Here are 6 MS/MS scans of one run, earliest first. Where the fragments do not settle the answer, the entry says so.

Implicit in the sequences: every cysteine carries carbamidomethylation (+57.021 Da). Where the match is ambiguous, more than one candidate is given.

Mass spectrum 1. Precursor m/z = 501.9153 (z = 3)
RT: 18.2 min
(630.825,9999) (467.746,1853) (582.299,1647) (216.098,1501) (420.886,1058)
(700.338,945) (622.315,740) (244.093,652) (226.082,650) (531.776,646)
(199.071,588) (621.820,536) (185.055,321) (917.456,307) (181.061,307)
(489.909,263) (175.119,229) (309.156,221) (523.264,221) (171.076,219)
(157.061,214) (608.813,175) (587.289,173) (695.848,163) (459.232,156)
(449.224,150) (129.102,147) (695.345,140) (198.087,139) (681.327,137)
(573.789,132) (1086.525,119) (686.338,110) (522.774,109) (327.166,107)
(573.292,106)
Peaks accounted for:
175.119	y1 +R
681.327	y6
467.746	y8^2 +PR
531.776	y9^2 +Q
582.299	y10^2 +T
630.825	y11^2 +P
420.886	y11^3
695.345	y12^2 +E
244.093	b2 +NE
917.456	y8-NH3
459.232	y8-NH3^2
522.774	y9-H2O^2
523.264	y9-NH3^2
573.292	y10-H2O^2
573.789	y10-NH3^2
621.820	y11-H2O^2
622.315	y11-NH3^2
686.338	y12-H2O^2
226.082	b2-H2O
216.098	a2
309.156	internal PTQ-H2O
327.166	internal PTQ
695.848	y12^2 isotope
Candidate sequences:
1. NEPTQPRQSGSFR | almost certain, 99%
Modified residues: none | Theoretical neutral mass: 1502.7226 Da | Taxon: Homo sapiens | Residues the ladder does not order: P6-R7, Q8-F12

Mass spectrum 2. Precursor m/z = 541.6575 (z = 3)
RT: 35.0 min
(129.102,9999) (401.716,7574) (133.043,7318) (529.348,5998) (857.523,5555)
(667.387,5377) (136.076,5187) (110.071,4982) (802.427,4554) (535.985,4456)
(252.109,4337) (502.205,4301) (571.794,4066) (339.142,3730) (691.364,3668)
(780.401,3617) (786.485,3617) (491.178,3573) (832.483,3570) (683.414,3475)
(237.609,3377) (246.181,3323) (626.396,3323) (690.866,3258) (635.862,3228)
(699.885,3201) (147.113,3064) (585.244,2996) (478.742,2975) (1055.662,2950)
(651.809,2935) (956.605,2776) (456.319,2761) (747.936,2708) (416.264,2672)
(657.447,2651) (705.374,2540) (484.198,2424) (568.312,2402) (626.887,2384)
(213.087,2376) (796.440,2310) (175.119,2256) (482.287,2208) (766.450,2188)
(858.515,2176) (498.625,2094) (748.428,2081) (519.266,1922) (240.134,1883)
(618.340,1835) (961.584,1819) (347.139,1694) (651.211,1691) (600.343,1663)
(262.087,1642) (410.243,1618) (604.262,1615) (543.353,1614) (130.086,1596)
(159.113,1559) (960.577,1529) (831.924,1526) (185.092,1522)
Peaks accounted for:
416.264	y3 +QRI
529.348	y4 +I
657.447	y5 +K
786.485	y6 +E
857.523	y7 +A
1055.662	y9 +VV
626.396	y11^2 +PV
683.414	y12^2 +N
747.936	y13^2 +E
568.312	b5
667.387	b6 +V
766.450	b7 +V
240.134	b2-H2O
410.243	b8-H2O^2
535.985	parent-NH3^3
Candidate sequences:
1. KENPVVVAEKIQRI | almost certain, 99%
Modified residues: none | Theoretical neutral mass: 1621.9515 Da | Taxon: Homo sapiens | Residues the ladder does not order: P4-V5, Q12-I14

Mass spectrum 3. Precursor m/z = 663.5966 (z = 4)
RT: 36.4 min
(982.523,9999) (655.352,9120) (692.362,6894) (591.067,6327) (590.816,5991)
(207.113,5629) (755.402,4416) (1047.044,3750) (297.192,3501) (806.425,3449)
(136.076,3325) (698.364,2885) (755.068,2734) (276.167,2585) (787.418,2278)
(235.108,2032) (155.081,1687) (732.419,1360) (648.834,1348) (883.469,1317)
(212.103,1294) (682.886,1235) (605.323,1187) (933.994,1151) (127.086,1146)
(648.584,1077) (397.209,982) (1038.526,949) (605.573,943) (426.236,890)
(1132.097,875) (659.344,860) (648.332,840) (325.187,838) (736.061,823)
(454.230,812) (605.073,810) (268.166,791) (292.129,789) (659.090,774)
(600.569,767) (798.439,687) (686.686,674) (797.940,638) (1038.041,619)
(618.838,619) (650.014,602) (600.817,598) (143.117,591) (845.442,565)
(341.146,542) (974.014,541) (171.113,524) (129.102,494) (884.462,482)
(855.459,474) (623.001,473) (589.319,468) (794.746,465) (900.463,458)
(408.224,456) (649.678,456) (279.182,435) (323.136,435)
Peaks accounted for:
276.167	y2 +TR
605.323	y5 +TVE
618.838	y10^2
682.886	y11^2 +K
732.419	y12^2 +V
797.940	y13^2 +M
883.469	y15^2 +GN
589.319	y15^3
933.994	y16^2 +T
623.001	y16^3
982.523	y17^2 +P
655.352	y17^3
1047.044	y18^2 +E
698.364	y18^3
736.061	y19^3 +I
1132.097	y20^2 +G
755.068	y20^3
787.418	y21^3 +P
590.816	y21^4
806.425	y22^3 +G
605.073	y22^4
235.108	b2 +AY
292.129	b3 +G
974.014	y17-NH3^2
1038.041	y18-H2O^2
1038.526	y18-NH3^2
207.113	a2
659.090	parent-H2O^4
659.344	parent-NH3^4
884.462	parent^3
127.086	internal GP-CO
143.117	internal GI-CO
155.081	internal GP
171.113	internal GI
212.103	internal GPG
268.166	internal PGI
325.187	internal GPGI
397.209	internal PGIE
136.076	immonium Y
591.067	y21^4 isotope
755.402	y20^3 isotope
798.439	y13^2 isotope
Candidate sequences:
1. AYGPGIEPTGNMVKKRAEFTVETR | almost certain, 99%
Modified residues: none | Theoretical neutral mass: 2650.3537 Da | Taxon: Homo sapiens | Residues the ladder does not order: A1-Y2, G10-N11, K15-F19, T20-E22, T23-R24

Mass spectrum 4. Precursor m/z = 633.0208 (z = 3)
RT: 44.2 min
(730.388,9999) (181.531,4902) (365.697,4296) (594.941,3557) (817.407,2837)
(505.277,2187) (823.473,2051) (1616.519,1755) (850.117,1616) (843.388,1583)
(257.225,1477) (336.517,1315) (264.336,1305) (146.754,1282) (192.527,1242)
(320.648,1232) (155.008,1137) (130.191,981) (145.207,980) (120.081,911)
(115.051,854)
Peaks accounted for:
505.277	y5
730.388	y7 +PQ
365.697	y7^2
817.407	y8 +S
Candidate sequences:
1. QINKIIEQLSPQAATSR | about even, 60%
2. none of these | about even, 40%

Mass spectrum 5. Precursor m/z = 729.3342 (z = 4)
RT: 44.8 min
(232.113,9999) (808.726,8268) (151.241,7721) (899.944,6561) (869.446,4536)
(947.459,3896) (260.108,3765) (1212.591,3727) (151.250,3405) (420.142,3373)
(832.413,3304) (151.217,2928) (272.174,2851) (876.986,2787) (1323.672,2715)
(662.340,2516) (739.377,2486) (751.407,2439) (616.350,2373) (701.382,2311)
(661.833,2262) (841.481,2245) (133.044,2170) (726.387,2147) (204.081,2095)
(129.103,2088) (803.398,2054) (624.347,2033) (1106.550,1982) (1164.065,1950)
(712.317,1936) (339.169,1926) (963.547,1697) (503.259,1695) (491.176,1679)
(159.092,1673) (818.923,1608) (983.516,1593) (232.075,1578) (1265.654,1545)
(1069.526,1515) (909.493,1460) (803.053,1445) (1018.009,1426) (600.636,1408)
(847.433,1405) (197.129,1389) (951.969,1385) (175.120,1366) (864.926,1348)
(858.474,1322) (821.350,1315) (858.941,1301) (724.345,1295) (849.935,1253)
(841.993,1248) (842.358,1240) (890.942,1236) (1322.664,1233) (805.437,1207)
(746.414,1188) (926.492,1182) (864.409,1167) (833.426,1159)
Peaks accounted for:
175.120	y1 +R
624.347	y5
739.377	y6 +D
909.493	y8 +GL
1069.526	y9 +C
1265.654	y11 +PV
1322.664	y12 +G
661.833	y12^2
818.923	y14^2 +WK
869.446	y15^2 +T
1106.550	y19^2
1164.065	y20^2 +D
1212.591	y21^2 +P
808.726	y21^3
832.413	y22^3 +A
260.108	b2 +CV
420.142	b3 +C
491.176	b4 +A
1018.009	y18-NH3^2
133.044	a1
232.113	a2
197.129	internal PV
204.081	internal CA-CO
232.075	internal CA
159.092	immonium W
662.340	y12^2 isotope
Candidate sequences:
1. CVCAPDCSNITWKGPVCGLDGKTYR | almost certain, 99%
Modified residues: only the fixed ones | Theoretical neutral mass: 2913.3030 Da | Taxon: Homo sapiens | Residues the ladder does not order: C1-V2, C7-I10, W12-K13, P15-V16, G18-L19, G21-Y24

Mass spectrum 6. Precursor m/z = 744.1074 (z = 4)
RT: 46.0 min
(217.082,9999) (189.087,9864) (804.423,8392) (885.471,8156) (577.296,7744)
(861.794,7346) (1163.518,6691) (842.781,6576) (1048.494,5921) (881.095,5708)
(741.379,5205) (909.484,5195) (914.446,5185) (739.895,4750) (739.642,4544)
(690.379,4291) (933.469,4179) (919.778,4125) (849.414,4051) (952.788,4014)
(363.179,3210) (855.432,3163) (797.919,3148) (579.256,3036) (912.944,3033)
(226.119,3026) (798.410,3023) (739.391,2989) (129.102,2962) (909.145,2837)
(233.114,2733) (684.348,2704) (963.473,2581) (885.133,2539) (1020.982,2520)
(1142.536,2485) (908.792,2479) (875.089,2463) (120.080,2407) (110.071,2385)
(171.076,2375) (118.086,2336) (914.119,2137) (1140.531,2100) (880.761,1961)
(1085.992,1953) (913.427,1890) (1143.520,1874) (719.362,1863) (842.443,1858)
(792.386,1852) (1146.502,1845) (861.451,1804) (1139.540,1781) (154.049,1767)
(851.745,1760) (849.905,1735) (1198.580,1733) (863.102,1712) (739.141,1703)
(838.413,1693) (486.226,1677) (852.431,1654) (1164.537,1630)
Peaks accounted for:
118.086	y1 +V
233.114	y2 +D
577.296	y5 +RTS
690.379	y6 +I
804.423	y7 +N
933.469	y8 +E
1048.494	y9 +D
1163.518	y10 +D
919.778	y23^3
217.082	b2 +SE
579.256	b5 +PQH
792.386	b13^2
849.414	b14^2 +N
963.473	b16^2 +LD
1020.982	b17^2 +D
1142.536	b19^2 +EN
851.745	b21^3 +IR
914.446	b23^3 +TS
952.788	b24^3 +D
1146.502	y10-NH3
189.087	a2
226.119	internal PQ
363.179	internal PQH
110.071	immonium H
120.080	immonium F
Candidate sequences:
1. SEPQHPKEKPFMFNLDDENIRTSDV | almost certain, 99%
Modified residues: none | Theoretical neutral mass: 2972.3974 Da | Taxon: Homo sapiens | Residues the ladder does not order: S1-E2, P3-H5, P6-F13, T22-S23

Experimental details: Sampled organism(s): Homo sapiens. Recorded for this sample: strain: HAP1; material: cells; genotype: ADO knockout, transfected with JUNB-FLAG plasmid; health: chronic myelogenous leukemia derived cell line; treatment: non-targeting control siRNA; dose: 25 nM siRNA; medium: IMDM; extract: JUNB-FLAG immunoprecipitation (Flag-Trap), Arg-C digest. Setup: Orbitrap Eclipse, HCD.